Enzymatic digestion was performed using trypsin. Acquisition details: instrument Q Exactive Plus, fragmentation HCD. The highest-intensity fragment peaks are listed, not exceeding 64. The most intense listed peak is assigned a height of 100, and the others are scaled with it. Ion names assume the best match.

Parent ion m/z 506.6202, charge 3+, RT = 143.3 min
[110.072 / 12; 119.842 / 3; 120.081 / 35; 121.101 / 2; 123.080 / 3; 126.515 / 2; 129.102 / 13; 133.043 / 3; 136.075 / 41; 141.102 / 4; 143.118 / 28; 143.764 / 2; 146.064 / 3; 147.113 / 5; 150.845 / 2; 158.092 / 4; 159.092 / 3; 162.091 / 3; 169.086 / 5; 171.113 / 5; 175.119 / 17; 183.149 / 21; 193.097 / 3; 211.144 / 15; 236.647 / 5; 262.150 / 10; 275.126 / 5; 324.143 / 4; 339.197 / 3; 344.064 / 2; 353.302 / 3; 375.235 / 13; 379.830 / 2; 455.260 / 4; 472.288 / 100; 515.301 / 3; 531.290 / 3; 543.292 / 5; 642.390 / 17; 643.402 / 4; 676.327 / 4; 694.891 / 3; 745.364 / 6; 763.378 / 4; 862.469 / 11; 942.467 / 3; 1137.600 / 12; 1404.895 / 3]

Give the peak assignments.
175.119: y1 +R | 262.150: y2 +S | 375.235: y3 +I | 472.288: y4 +P | 236.647: y4^2 | 642.390: y6 +GL | 862.469: y8 +GY | 1137.600: y11 +AGF | 171.113: b2 +AV | 158.092: y1-NH3 | 455.260: y4-NH3 | 143.118: a2 | 183.149: internal-PL-CO | 211.144: internal-PL | 543.292: internal-PLAGFG | 120.081: F immonium | 136.075: Y immonium

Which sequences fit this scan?
AVPLAGFGYGLPISR [99%]

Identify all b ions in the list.
b2.